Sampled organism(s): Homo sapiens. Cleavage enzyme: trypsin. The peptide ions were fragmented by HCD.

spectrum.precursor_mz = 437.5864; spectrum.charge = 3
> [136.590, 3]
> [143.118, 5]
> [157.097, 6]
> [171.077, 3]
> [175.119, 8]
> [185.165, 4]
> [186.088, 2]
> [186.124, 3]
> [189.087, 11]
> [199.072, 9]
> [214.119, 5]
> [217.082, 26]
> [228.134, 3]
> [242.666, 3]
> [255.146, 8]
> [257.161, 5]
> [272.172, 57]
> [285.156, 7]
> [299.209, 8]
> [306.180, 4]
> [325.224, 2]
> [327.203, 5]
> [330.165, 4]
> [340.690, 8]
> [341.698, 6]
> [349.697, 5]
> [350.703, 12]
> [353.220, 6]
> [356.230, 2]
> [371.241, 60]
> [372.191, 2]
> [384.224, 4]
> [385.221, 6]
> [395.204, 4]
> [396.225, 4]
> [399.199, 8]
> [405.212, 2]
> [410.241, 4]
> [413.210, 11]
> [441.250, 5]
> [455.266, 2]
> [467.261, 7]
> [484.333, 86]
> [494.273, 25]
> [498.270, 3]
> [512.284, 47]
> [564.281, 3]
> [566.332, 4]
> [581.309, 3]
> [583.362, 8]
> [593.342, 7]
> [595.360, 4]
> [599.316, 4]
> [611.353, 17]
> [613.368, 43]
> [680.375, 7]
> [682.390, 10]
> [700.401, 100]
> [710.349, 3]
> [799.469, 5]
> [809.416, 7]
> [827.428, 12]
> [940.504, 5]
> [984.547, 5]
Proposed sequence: VGGIGGAVSELVPR (prob. 0.99)
Mods: none
Chemical formula: C57H99N17O18
Monoisotopic mass: 1309.7354 Da
Intensity explained: 74%
Bond coverage: 12 of 13
Protein: Protocadherin alpha-3 (PCDHA3, Q9Y5H8)
Organism: Homo sapiens
Measured neutral mass: 1309.737 Da
Order not shown by the fragments: V1-G2
Fragment ions: 136.590 is y2 2+ | 157.097 is b2 | 175.119 is y1 | 186.088 is internal GGA | 186.124 is y3 2+ | 189.087 is internal SE-CO | 199.072 is internal SE-H2O | 214.119 is b3 | 217.082 is internal SE | 228.134 is internal GGI | 242.666 is y4 2+ | 255.146 is y2-NH3 | 272.172 is y2 | 285.156 is internal GGIG | 299.209 is a4 | 327.203 is b4 | 330.165 is internal SEL | 341.698 is y6-H2O 2+ | 350.703 is y6 2+ | 356.230 is a5 | 371.241 is y3 | 384.224 is b5 | 441.250 is b6 | 455.266 is y9-H2O 2+ | 494.273 is b7-H2O | 512.284 is b7 | 583.362 is a8 | 593.342 is b8-H2O | 595.360 is y5-H2O | 611.353 is b8 | 613.368 is y5 | 680.375 is b9-H2O | 682.390 is y6-H2O | 700.401 is y6 | 799.469 is y7 | 809.416 is b10-H2O | 827.428 is b10 | 940.504 is b11 | 984.547 is y10